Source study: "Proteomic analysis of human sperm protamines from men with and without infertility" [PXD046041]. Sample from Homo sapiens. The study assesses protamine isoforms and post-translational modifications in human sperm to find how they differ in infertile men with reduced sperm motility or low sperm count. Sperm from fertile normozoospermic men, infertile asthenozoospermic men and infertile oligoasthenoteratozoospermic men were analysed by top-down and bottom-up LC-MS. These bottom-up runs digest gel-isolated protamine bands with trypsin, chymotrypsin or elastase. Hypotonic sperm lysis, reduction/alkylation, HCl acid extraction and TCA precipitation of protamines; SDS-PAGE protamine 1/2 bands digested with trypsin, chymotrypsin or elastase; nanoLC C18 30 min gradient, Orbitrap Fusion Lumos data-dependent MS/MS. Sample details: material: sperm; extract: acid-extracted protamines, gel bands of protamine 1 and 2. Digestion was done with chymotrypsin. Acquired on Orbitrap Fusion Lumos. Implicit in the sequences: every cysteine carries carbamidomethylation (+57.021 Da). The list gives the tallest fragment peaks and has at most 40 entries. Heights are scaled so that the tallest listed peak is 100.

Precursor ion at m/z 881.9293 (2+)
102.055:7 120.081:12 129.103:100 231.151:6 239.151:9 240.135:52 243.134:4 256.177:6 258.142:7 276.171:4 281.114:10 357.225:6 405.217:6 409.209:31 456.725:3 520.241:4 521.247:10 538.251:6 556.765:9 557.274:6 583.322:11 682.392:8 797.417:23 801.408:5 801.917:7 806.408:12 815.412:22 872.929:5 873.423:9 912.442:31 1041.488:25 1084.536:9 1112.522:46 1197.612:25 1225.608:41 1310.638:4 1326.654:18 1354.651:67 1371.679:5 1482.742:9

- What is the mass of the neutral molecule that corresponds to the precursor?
  1761.844 Da, which is the difference m/z − 1.00728 multiplied by 2.

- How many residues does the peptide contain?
  Residues: 15.

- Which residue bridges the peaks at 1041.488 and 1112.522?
  Gap: 71.034 | Match: alanine (A) | Residue mass: 71.037

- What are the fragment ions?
  102.055 -> imm E, 120.081 -> imm F, 239.151 -> b2-NH3, 243.134 -> int LE, 256.177 -> b2, 276.171 -> int KF, 281.114 -> y2, 357.225 -> b3, 405.217 -> int EKF, 409.209 -> y3, 456.725 -> b8²⁺, 520.241 -> y4-H2O, 521.247 -> b9²⁺, 538.251 -> y4, 556.765 -> b10²⁺, 583.322 -> b5, 682.392 -> b6, 797.417 -> b7, 806.408 -> b14-H2O²⁺, 815.412 -> b14²⁺, 872.929 -> precursor-H2O²⁺, 873.423 -> precursor-NH3²⁺, 912.442 -> b8, 1041.488 -> b9, 1084.536 -> a10, 1112.522 -> b10, 1197.612 -> a11, 1225.608 -> b11, 1326.654 -> a12, 1354.651 -> b12, 1482.742 -> b13

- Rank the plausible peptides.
  VRTPEVDDEALEKFD
Confidence in the match: 0.99